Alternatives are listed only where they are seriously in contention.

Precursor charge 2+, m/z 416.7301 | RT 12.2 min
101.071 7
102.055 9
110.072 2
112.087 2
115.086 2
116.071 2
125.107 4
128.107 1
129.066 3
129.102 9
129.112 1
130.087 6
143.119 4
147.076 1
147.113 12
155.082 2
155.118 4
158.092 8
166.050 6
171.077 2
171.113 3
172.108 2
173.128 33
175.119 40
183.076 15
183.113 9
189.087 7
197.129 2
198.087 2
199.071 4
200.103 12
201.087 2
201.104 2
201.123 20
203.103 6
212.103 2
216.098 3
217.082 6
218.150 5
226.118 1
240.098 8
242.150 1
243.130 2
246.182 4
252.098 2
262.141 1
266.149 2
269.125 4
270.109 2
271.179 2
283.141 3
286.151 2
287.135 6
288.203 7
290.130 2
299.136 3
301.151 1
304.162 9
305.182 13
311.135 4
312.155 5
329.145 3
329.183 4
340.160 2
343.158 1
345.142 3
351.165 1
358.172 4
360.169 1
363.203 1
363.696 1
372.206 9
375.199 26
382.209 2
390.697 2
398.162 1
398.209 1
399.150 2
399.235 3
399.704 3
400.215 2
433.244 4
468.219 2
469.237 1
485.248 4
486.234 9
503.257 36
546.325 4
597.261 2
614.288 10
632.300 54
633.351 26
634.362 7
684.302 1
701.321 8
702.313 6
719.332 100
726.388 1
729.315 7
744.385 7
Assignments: y1 147.11, y2 218.15, y3 305.18, y4 433.24, y5 546.33, y6 633.35, b2 200.10, b3 287.14, b4 400.22, y1-18 129.10, y1-17 130.09, y2-17 201.12, y7-17 744.39, y7-18^2+ 372.21, b2-17 183.08, b3-18 269.13, b3-17 270.11, b4-18 382.21, a2 172.11, int. QSL 329.18, Imm-Q 101.07
Rank 1: AQSLQSAK (99%)
PTMs: none
Calculated monoisotopic mass: 831.4450 Da
Share of listed intensity explained: 24%
Backbone bonds with an ion: 6 of 7
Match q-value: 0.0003
Protein: Periplakin (PPL, O60437)
Precursor neutral mass: 831.446 Da
Order taken from the database: A1-Q2

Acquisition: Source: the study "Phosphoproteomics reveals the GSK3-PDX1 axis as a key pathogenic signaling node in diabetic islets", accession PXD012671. The study covers Homo sapiens and Mus musculus. Conditions of this sample: material: pancreatic islets. Proteins were proteolysed with trypsin. Run on Q Exactive, fragmented with HCD.